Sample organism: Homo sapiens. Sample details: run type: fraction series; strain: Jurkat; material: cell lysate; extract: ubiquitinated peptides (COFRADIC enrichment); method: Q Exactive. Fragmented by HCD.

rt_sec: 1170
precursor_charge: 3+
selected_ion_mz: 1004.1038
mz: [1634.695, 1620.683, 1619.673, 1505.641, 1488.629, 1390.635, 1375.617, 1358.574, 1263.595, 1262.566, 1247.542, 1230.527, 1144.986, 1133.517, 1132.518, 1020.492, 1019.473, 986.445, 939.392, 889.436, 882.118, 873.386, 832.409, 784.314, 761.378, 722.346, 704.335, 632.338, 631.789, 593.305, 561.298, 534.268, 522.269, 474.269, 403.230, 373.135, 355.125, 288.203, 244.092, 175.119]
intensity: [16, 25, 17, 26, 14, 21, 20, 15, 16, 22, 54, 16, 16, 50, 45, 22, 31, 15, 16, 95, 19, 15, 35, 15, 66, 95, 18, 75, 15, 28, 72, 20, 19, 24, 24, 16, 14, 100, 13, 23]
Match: STPHVAEPAENEQDEQDENGAEASADLR isolated at M+1 (0.90)
Bonds covered: 20 of 27; Organism: Homo sapiens
Interpreted peaks: 175.119 (y1) | 288.203 (y2) | 403.230 (y3) | 474.269 (y4) | 561.298 (y5) | 632.338 (y6) | 761.378 (y7) | 832.409 (y8) | 889.436 (y9) | 1132.518 (y11) | 1247.542 (y12) | 1375.617 (y13) | 1619.673 (y15) | 522.269 (b5) | 593.305 (b6) | 722.346 (b7) | 1019.473 (b10) | 1133.517 (b11) | 1262.566 (b12) | 631.789 (b12^2+) | 1390.635 (b13) | 1505.641 (b14) | 1634.695 (b15) | 939.392 (b17^2+) | 986.445 (y10-NH3) | 1230.527 (y12-NH3) | 1358.574 (y13-NH3) | 704.335 (b7-H2O) | 1488.629 (b14-NH3) | 244.092 (int EN) | 355.125 (int ENE-H2O) | 373.135 (int ENE) | 534.268 (int PHVAE) | 1620.683 (y15 isotope)